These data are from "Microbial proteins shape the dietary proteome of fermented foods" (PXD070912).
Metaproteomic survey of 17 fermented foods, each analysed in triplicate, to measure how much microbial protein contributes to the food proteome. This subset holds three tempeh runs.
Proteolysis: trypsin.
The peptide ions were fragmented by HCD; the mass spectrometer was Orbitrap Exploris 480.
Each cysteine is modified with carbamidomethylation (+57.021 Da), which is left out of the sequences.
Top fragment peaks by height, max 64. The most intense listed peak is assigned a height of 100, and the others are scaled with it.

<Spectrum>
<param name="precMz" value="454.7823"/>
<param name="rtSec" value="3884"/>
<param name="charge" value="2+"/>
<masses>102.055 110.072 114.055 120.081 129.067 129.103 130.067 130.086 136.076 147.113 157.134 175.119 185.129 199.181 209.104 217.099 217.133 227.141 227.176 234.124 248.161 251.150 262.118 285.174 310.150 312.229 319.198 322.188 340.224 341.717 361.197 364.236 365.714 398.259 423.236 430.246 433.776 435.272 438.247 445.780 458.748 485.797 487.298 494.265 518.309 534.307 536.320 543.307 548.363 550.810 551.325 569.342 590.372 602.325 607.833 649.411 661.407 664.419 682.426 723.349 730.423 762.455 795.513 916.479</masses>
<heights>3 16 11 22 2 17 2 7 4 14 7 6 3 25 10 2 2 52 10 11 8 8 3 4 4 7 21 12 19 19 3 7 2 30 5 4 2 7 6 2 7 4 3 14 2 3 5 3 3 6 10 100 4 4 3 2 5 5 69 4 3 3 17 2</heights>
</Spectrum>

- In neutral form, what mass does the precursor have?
  Taking the proton mass 1.00728 off the m/z and then multiplying by 2 gives 907.550 Da.

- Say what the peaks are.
  147.113 is y(1)+ +K | 248.161 is y(2)+ +T | 319.198 is y(3)+ +A | 569.342 is y(5)+ +LH | 285.174 is y(5)++ | 682.426 is y(6)+ +I | 341.717 is y(6)++ | 795.513 is y(7)+ +L | 398.259 is y(7)++ | 114.055 is b(1)+ +(ac)-A | 227.141 is b(2)+ +L | 340.224 is b(3)+ +I | 590.372 is b(5)+ +LH | 661.407 is b(6)+ +A | 762.455 is b(7)+ +T | 129.103 is y(1)-H2O+ | 130.086 is y(1)-NH3+ | 438.247 is y(4)-H2O+ | 664.419 is y(6)-H2O+ | 312.229 is a(3)+ | 445.780 is precursor-H2O++ | 199.181 is LI-CO internal | 209.104 is HA internal | 227.176 is LI internal | 251.150 is LH internal | 310.150 is HAT internal | 322.188 is LHA internal | 364.236 is ILH internal | 423.236 is LHAT internal | 435.272 is ILHA internal | 110.072 is imm(H)

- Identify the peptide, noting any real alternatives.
  (ac)-ALILHATK (99%)

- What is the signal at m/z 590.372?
  Identity of m/z 590.372: b(5)+ - the first 5 residues (ALILH), charge 1+.

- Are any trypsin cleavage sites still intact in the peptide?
  No.